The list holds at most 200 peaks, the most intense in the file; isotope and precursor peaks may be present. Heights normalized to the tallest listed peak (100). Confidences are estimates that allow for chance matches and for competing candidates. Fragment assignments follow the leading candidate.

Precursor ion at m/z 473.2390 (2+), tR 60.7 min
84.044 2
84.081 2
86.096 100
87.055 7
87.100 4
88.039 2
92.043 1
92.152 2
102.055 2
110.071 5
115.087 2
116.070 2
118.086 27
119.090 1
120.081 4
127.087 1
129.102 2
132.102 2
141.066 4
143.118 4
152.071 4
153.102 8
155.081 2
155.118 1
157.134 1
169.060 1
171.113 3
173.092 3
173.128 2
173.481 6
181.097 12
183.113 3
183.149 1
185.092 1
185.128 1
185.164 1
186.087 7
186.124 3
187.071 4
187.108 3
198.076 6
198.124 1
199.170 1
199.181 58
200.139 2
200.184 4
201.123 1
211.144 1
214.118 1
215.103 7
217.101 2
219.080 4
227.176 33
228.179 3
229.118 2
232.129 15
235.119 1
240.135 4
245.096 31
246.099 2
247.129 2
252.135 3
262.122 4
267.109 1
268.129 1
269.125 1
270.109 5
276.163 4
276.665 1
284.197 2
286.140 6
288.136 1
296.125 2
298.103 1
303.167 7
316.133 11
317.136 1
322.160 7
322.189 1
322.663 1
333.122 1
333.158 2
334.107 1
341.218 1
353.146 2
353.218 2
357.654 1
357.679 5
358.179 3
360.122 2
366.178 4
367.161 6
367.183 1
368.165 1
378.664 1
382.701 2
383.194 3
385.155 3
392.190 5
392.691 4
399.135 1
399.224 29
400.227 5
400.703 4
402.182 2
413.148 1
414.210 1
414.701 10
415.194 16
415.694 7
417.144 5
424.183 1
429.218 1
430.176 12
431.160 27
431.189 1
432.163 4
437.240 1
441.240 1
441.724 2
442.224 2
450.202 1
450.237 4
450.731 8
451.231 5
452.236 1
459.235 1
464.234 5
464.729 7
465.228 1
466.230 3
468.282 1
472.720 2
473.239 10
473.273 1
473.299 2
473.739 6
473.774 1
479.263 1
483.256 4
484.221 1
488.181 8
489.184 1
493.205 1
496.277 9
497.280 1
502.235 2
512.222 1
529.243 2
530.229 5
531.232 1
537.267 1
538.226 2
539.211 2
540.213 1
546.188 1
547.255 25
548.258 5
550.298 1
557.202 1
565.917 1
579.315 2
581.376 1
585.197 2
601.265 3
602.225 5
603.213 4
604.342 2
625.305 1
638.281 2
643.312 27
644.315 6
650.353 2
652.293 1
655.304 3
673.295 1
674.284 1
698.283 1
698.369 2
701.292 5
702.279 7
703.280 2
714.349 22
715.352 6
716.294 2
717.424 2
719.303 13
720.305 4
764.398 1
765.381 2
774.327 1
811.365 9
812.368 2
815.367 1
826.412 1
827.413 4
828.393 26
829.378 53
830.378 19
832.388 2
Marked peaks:
  118.086 y1+
  232.129 y2+
  303.167 y3+
  450.202 y4+
  547.255 y5+
  719.303 y7+
  832.388 y8+
  227.176 b2+
  284.197 b3+
  399.224 b4+
  496.277 b5+
  643.312 b6+
  714.349 b7+
  828.393 b8+
  214.118 y2-H2O+
  215.103 y2-NH3+
  286.140 y3-NH3+
  483.256 y5-CH4SO+
  530.229 y5-NH3+
  655.304 y7-CH4SO+
  701.292 y7-H2O+
  702.279 y7-NH3+
  815.367 y8-NH3+
  579.315 b6-CH4SO+
  625.305 b6-H2O+
  650.353 b7-CH4SO+
  764.398 b8-CH4SO+
  811.365 b8-NH3+
  199.181 a2+
  468.282 a5+
  441.240 p-CH4SO++
  464.234 p-H2O++
  464.729 p-NH3++
  473.239 p++
  143.118 int. LG-CO
  171.113 int. LG
  186.087 int. AN
  217.101 int. PM[+15.9949]-CO
  219.080 int. M[+15.9949]A
  245.096 int. PM[+15.9949]
  270.109 int. GDP
  316.133 int. PM[+15.9949]A
  333.122 int. M[+15.9949]AN
  360.122 int. DPM[+15.9949]
  383.194 int. LGDP
  417.144 int. GDPM[+15.9949]
  430.176 int. PM[+15.9949]AN
  431.160 int. DPM[+15.9949]A
  86.096 L/I immonium
  87.055 N immonium
  88.039 D immonium
  87.100 L/I immonium isotope
  119.090 y1+ isotope
  200.184 a2+ isotope
  228.179 b2+ isotope
  246.099 int. PM[+15.9949] isotope
  317.136 int. PM[+15.9949]A isotope
  400.227 b4+ isotope
  432.163 int. DPM[+15.9949]A isotope
  465.228 p-NH3++ isotope
  473.739 p++ isotope
  497.280 b5+ isotope
  531.232 y5-NH3+ isotope
  548.258 y5+ isotope
  644.315 b6+ isotope
  703.280 y7-NH3+ isotope
  715.352 b7+ isotope
  720.305 y7+ isotope
  812.368 b8-NH3+ isotope
Peptide matches:
#1 LLGDPM[+15.9949]ANV - 0.99
Modifications: oxidation on M6
Calculated monoisotopic mass: 944.4637 Da
Explained intensity: 63%
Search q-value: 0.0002
Source protein: Protein YIF1A (YIF1A, O95070)
Residues: 54-62
Neutral mass: 944.463 Da

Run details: The biological source of the sample is Homo sapiens. The sample: run type: fraction series; strain: SK-N-MC expressing HLA-A*02:01; material: cells; health: Ewing sarcoma; treatment: interferon gamma; dose: 100 IU/mL; time: 24 h; extract: HLA class I peptides (bb7.2 immunoprecipitation); fraction: 2. No digest: the peptides were measured without adding a protease. Run on Orbitrap Fusion, fragmented with HCD.